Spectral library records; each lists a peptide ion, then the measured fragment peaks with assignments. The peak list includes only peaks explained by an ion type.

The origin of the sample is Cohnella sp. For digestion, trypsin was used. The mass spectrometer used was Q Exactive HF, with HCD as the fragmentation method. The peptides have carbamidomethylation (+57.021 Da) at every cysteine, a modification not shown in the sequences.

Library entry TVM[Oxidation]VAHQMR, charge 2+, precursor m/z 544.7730
m/z 101.072 intensité 14 <immonium Q>
m/z 110.072 intensité 28 <immonium H>
m/z 173.129 intensité 100 <a2>
m/z 175.120 intensité 39 <y1>
m/z 201.124 intensité 35 <b2>
m/z 348.160 intensité 18 <b3>
m/z 412.717 intensité 17 <y7-CH4SO++>
m/z 444.714 intensité 55 <y7++>
m/z 512.773 intensité 27 <p-CH4SO++>
m/z 571.279 intensité 49 <y4>
m/z 642.318 intensité 58 <y5>
m/z 741.388 intensité 33 <y6>
m/z 824.419 intensité 27 <y7-CH4SO>
m/z 888.423 intensité 42 <y7>
ID confidence: near certain